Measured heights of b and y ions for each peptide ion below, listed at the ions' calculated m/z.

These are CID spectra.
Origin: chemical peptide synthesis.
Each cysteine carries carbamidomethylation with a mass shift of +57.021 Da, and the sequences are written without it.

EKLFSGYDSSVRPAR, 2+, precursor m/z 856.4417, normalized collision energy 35
772.442 , 999 <y7>
791.920 , 737 <y14++>
940.441 , 524 <b8>
343.209 , 187 <y3>
1369.675 , 150 <b12>
671.331 , 137 <y12++>
727.873 , 125 <y13++>
825.414 , 100 <b7>
1537.765 , 87 <b14>
598.378 , 62 <y5>
769.386 , 62 <b14++>
887.469 , 62 <y8>
371.229 , 50 <b3>
597.797 , 50 <y11++>
1194.586 , 50 <y11>
499.310 , 37 <y4>
518.297 , 37 <b4>
662.351 , 37 <b6>
685.410 , 37 <y6>
1341.655 , 37 <y12>
386.725 , 25 <y7++>
554.281 , 25 <y10++>
605.329 , 25 <b5>
1050.533 , 25 <y9>
1107.554 , 25 <y10>
258.145 , 12 <b2>
470.724 , 12 <b8++>
1027.473 , 12 <b9>

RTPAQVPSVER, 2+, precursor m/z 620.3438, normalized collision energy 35
1065.569 , 999 <b10>
982.532 , 777 <y9>
653.373 , 629 <b6>
587.315 , 555 <y5>
1083.579 , 555 <y10>
936.526 , 296 <b9>
554.305 , 259 <b5>
686.383 , 148 <y6>
837.458 , 148 <b8>
814.442 , 111 <y7>
175.119 , 74 <y1>
258.156 , 74 <b2>
885.479 , 74 <y8>
426.246 , 37 <b4>
491.769 , 37 <y9++>
542.293 , 37 <y10++>

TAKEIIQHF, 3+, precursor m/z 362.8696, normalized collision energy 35
431.204 , 999 <y3>
543.314 , 830 <b5>
457.758 , 738 <y7++>
493.277 , 630 <y8++>
544.288 , 599 <y4>
328.703 , 415 <b6++>
461.261 , 384 <b8++>
272.160 , 369 <b5++>
166.086 , 292 <y1>
272.648 , 154 <y4++>
430.230 , 138 <b4>
173.092 , 123 <b2>
303.145 , 108 <y2>
329.190 , 108 <y5++>
215.618 , 61 <b4++>
216.106 , 61 <y3++>
393.711 , 46 <y6++>
656.398 , 46 <b6>
657.372 , 46 <y5>
301.187 , 31 <b3>

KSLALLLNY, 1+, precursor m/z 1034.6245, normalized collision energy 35
739.508 , 999 <b7>
853.551 , 519 <b8>
626.424 , 480 <b6>
513.340 , 200 <b5>
400.255 , 30 <b4>
635.376 , 30 <y5>
706.413 , 30 <y6>
819.497 , 30 <y7>
409.208 , 20 <y3>
522.292 , 20 <y4>
906.529 , 20 <y8>
329.218 , 10 <b3>

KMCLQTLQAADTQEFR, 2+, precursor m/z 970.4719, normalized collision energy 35
680.336 , 999 <y5>
937.437 , 999 <y8>
866.400 , 856 <y7>
795.363 , 749 <y6>
1065.496 , 714 <y9>
1260.608 , 642 <b11>
1279.628 , 642 <y11>
579.289 , 428 <y4>
681.331 , 428 <b12++>
1178.580 , 428 <y10>
1407.686 , 392 <y12>
906.424 , 357 <y15++>
875.448 , 321 <b7>
1003.506 , 250 <b8>
1074.543 , 250 <b9>
1145.581 , 214 <b10>
322.187 , 143 <y2>
533.257 , 143 <b4>
745.361 , 143 <b13++>
840.904 , 143 <y14++>
1618.756 , 143 <b14>
1680.801 , 143 <y14>
469.222 , 107 <y8++>
661.316 , 107 <b5>
809.882 , 107 <b14++>
1520.770 , 107 <y13>
420.173 , 71 <b3>
451.230 , 71 <y3>
762.364 , 71 <b6>
1361.655 , 71 <b12>
1489.714 , 71 <b13>
537.775 , 36 <b9++>
589.794 , 36 <y10++>
640.318 , 36 <y11++>
760.889 , 36 <y13++>
883.416 , 36 <b15++>
1811.841 , 36 <y15>

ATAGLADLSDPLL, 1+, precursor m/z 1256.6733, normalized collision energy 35
915.442 , 999 <b10>
1125.579 , 619 <b12>
713.383 , 300 <b8>
800.415 , 130 <b9>
1013.551 , 100 <y10>
600.299 , 90 <b7>
772.409 , 90 <y7>
1084.589 , 90 <y11>
843.446 , 60 <y8>
1012.495 , 50 <b11>
485.272 , 40 <b6>
657.382 , 40 <y6>
414.235 , 20 <b5>
457.266 , 20 <y4>
956.530 , 20 <y9>

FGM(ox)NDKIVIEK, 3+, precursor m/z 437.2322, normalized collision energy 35
488.308 , 999 <y4>
389.239 , 809 <y3>
411.694 , 450 <b7++>
461.229 , 260 <b8++>
601.392 , 210 <y5>
582.292 , 170 <b10++>
355.152 , 120 <b6++>
709.297 , 100 <b6>
276.155 , 90 <y2>
822.381 , 90 <b7>
244.658 , 80 <y4++>
553.300 , 70 <y9++>
301.200 , 50 <y5++>
422.761 , 50 <y7++>
147.113 , 40 <y1>
517.771 , 40 <b9++>
365.247 , 30 <y6++>
479.782 , 30 <y8++>
205.097 , 20 <b2>
352.133 , 20 <b3>
921.450 , 20 <b8>
466.175 , 10 <b4>

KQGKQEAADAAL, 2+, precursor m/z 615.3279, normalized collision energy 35
549.781 , 999 <b11++>
514.262 , 619 <b10++>
478.743 , 509 <b9++>
551.280 , 260 <y11++>
956.480 , 230 <b9>
841.453 , 190 <b8>
421.230 , 160 <b8++>
770.416 , 140 <b7>
570.336 , 130 <b5>
699.378 , 100 <b6>
973.495 , 90 <y10>
487.251 , 70 <y10++>
1101.553 , 70 <y11>
442.277 , 50 <b4>
203.139 , 40 <y2>
257.161 , 40 <b2>
314.182 , 40 <b3>
458.740 , 40 <y9++>
531.277 , 40 <y6>
788.378 , 40 <y8>
1027.517 , 40 <b10>
660.320 , 30 <y7>
274.176 , 20 <y3>
385.711 , 20 <b7++>
916.473 , 20 <y9>

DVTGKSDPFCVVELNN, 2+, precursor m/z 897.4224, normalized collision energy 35
1305.614 , 999 <b12>
1206.546 , 769 <y10>
703.326 , 609 <b7>
790.375 , 519 <y14++>
1091.519 , 509 <y9>
831.396 , 440 <b15++>
1434.657 , 390 <b13>
1547.741 , 390 <b14>
588.299 , 320 <y5>
774.374 , 290 <b14++>
947.447 , 290 <b9>
1107.478 , 270 <b10>
489.230 , 260 <y4>
717.832 , 250 <b13++>
847.398 , 220 <y7>
739.851 , 210 <y13++>
360.188 , 130 <y3>
687.367 , 120 <y6>
653.311 , 110 <b12++>
839.909 , 80 <y15++>
603.777 , 70 <b11++>
1293.578 , 70 <y11>
501.267 , 50 <b5>
800.378 , 40 <b8>
1478.694 , 40 <y13>
554.242 , 30 <b10++>
994.466 , 30 <y8>
316.150 , 20 <b3>
711.340 , 20 <y12++>
1421.673 , 20 <y12>
373.172 , 10 <b4>

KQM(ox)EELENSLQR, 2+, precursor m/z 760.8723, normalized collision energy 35
617.337 , 999 <y5>
746.379 , 833 <y6>
859.463 , 833 <y7>
988.506 , 583 <y8>
1264.584 , 583 <y10>
1117.548 , 500 <y9>
503.294 , 333 <y4>
696.825 , 333 <y11++>
904.408 , 250 <b7>
303.178 , 166 <y2>
416.262 , 166 <y3>
662.281 , 166 <b5>
1392.642 , 166 <y11>
388.186 , 83 <b6++>